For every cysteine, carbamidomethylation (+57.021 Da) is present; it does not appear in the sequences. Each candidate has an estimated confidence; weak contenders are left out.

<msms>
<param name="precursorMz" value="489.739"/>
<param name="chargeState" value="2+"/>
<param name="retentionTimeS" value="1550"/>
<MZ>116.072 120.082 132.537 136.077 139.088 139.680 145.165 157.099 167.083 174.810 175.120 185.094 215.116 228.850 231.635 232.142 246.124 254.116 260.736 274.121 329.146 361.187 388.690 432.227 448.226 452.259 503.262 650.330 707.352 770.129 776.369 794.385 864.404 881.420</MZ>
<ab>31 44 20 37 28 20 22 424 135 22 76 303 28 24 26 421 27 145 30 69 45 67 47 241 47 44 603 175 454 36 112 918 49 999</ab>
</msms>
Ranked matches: {"PSSGFAAEGR": 0.99}
Chemical formula: C41H63N13O15 | Calculated mass: 977.4567 Da | Taxon: Homo sapiens | Neutral mass: 977.463 Da
Explained peaks: y1 (175.12), y2 (232.14), y3 (361.19), y4 (432.23), y5 (503.26), y6 (650.33), y7 (707.35), y8 (794.39), y9 (881.42), b2 (185.09), b4 (329.15), y2-17 (215.12), y8-18 (776.37), y8-18^2+ (388.69), b2-18 (167.08), b3-18 (254.12), a2 (157.10), F immonium (120.08)

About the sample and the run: This sample is of Homo sapiens origin. The data were collected using HCD fragmentation.